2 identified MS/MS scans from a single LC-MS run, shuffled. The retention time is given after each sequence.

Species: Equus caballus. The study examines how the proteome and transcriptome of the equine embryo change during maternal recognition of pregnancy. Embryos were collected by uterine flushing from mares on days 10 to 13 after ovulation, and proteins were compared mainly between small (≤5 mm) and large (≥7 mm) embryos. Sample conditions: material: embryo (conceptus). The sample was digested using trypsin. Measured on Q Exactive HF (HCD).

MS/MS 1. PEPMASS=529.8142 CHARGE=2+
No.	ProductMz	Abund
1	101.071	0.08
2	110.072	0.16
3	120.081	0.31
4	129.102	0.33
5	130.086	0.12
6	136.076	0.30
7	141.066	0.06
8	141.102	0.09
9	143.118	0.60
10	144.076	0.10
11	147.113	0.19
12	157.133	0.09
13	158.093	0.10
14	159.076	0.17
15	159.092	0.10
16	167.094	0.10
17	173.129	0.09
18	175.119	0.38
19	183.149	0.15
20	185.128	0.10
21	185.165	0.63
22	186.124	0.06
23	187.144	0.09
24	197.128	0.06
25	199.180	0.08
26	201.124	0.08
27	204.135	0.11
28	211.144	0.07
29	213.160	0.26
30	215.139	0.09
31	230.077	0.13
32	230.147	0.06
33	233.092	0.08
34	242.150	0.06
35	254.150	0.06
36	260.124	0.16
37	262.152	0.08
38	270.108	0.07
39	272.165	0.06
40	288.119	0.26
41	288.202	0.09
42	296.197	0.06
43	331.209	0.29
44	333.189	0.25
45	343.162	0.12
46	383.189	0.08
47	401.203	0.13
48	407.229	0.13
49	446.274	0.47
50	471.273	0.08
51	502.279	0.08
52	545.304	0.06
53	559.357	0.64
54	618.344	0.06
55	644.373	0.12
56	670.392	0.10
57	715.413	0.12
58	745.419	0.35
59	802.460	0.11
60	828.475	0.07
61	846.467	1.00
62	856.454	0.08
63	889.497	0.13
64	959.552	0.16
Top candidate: VLTE[Carbamidomethyl]IIASR
Posterior probability: 90%
Fragment assignments:
y7 846.467
y5 559.357
a2 185.165
y4 446.274
y1 175.119
y6 745.419
internal TE[Carbamidomethyl] 288.119
b2 213.160
y3 333.189
internal AS 159.076
internal TE[Carbamidomethyl]-CO 260.124
y8 959.552
internal LTE[Carbamidomethyl] 401.203
y1-NH3 158.093
internal IA 185.128
internal LT 215.139
internal LT-CO 187.144
internal IA-CO 157.133
y8-H2O(2+) 471.273
y2 262.152
internal TE[Carbamidomethyl]-H2O 270.108
b3-H2O 296.197
internal AS-H2O 141.066
internal LT-H2O 197.128
Elution time: 31.7 minutes

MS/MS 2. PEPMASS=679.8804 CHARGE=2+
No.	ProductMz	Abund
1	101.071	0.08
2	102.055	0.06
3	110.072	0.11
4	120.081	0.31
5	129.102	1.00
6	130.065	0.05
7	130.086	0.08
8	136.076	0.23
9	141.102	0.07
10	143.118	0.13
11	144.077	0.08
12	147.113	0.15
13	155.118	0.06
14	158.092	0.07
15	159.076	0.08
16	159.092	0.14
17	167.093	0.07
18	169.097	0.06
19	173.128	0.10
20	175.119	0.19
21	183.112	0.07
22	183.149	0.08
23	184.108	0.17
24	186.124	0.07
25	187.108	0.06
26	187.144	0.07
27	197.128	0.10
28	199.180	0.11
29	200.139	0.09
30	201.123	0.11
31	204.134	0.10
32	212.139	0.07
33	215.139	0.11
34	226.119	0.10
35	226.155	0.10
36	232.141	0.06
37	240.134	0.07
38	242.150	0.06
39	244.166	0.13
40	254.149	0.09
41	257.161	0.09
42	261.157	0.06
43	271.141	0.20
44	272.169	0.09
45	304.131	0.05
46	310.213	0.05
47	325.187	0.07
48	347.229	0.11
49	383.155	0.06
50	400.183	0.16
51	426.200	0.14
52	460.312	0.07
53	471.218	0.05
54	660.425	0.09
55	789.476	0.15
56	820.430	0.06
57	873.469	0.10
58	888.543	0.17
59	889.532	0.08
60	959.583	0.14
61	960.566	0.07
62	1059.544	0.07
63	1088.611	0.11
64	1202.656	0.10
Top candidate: [Carbamidomethyl]-VNEAVESLLSLK
Posterior probability: 85%
Fragment assignments:
a1 129.102
b2 271.141
y8 888.543
b3 400.183
y1 147.113
y7 789.476
y9 959.583
y10 1088.611
y3 347.229
y11 1202.656
y6 660.425
y1-NH3 130.086
y4 460.312
b3-NH3 383.155
imm(E) 102.055
b4 471.218
Elution time: 41.3 minutes